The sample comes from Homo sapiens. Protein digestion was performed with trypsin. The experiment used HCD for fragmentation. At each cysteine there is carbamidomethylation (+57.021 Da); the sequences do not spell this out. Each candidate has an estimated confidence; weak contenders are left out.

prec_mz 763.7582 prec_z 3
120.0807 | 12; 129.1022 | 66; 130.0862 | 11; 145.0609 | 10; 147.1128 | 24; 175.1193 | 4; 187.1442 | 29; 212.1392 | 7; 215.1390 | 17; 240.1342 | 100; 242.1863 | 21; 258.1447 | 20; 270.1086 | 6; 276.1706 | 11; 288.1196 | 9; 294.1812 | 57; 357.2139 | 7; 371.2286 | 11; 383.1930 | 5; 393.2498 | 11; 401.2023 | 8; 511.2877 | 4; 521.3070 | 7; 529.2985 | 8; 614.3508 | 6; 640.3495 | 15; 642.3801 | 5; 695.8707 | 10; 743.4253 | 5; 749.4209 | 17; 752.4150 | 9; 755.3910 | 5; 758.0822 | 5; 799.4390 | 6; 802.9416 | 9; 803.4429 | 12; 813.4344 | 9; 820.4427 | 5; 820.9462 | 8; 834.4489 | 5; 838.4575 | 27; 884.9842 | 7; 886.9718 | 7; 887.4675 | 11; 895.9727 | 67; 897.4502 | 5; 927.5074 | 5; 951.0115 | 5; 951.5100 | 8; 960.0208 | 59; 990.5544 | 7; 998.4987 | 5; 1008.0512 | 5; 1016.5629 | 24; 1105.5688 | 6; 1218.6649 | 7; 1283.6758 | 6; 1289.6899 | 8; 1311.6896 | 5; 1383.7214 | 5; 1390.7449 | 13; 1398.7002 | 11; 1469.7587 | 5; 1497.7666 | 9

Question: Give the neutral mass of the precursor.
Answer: 2288.253 Da [(m/z − 1.00728) × 3].

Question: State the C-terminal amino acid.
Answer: Lysine, symbol K.

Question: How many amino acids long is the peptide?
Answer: 20 residues.

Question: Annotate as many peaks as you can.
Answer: b2-H2O 240.1342 | y16 2+ 895.9727 | y1-H2O 129.1022 | y17 2+ 960.0208 | y2 294.1812 | TL-CO internal 187.1442 | y15 2+ 838.4575 | y18 2+ 1016.5629 | y1 147.1128 | LK internal 242.1863 | b2 258.1447 | TL internal 215.1390 | y17 3+ 640.3495 | y12 1390.7449 | imm. F 120.0807 | y14 2+ 13C 803.4429 | y1-NH3 130.0862 | b3 371.2286 | y3 393.2498 | y16-NH3 2+ 887.4675 | y2-H2O 276.1706 | y12 2+ 695.8707 | b1 145.0609 | y13 2+ 752.4150 | DAT internal 288.1196 | y14 2+ 802.9416 | b15 2+ 820.9462 | y11 1289.6899 | DATL internal 401.2023 | y17-NH3 2+ 951.5100 | y10 1218.6649 | y16-H2O 2+ 886.9718 | y8 990.5544 | b16 2+ 884.9842 | y4 521.3070 | LKD internal 357.2139 | DAT-H2O internal 270.1086 | y9 1105.5688 | b5 614.3508 | y18-NH3 2+ 1008.0512 | y17-H2O 2+ 951.0115 | p-NH3 3+ 758.0822 | y7 834.4489

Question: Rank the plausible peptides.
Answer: [Carbamyl]-TILKDATLTALDRGQQQVFK 0.99